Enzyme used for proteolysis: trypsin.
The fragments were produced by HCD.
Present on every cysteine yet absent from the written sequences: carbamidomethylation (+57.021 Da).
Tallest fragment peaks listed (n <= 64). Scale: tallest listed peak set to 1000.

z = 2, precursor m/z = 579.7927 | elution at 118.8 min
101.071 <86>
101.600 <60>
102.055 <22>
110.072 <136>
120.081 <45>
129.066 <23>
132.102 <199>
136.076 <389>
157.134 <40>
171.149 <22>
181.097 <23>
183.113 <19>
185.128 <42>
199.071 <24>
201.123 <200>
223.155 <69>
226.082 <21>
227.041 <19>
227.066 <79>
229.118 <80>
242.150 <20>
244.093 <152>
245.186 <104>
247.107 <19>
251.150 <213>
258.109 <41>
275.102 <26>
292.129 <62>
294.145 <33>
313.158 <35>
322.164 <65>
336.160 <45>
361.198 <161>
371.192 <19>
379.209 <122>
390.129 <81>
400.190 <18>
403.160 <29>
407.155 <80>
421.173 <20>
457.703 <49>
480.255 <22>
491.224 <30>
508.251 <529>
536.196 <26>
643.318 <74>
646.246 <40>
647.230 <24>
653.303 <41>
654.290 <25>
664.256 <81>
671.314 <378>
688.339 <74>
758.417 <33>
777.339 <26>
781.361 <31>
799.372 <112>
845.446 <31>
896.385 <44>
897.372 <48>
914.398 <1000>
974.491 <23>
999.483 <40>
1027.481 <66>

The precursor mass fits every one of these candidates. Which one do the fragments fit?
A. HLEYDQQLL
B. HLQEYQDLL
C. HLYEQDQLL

B

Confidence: 0.99
Labelled peaks:
y1 +L	132.102
y2 +L	245.186
b2 +HL	251.150
b3 +Q	379.209
b4 +E	508.251
b5 +Y	671.314
b5^2	336.160
b6 +Q	799.372
b6^2	400.190
b7 +D	914.398
b7^2	457.703
b8 +L	1027.481
b3-H2O	361.198
b4-NH3	491.224
b5-H2O	653.303
b5-NH3	654.290
b6-H2O	781.361
b7-H2O	896.385
b7-NH3	897.372
a2	223.155
a4	480.255
a5	643.318
a8	999.483
internal-DL-CO	201.123
internal-DL	229.118
internal-LQ	242.150
internal-QD	244.093
internal-QE	258.109
internal-YQ	292.129
internal-LQE	371.192
internal-QEY-H2O	403.160
internal-YQD	407.155
internal-QEY	421.173
internal-EYQD	536.196
immonium Q	101.071
immonium E	102.055
immonium H	110.072
immonium Y	136.076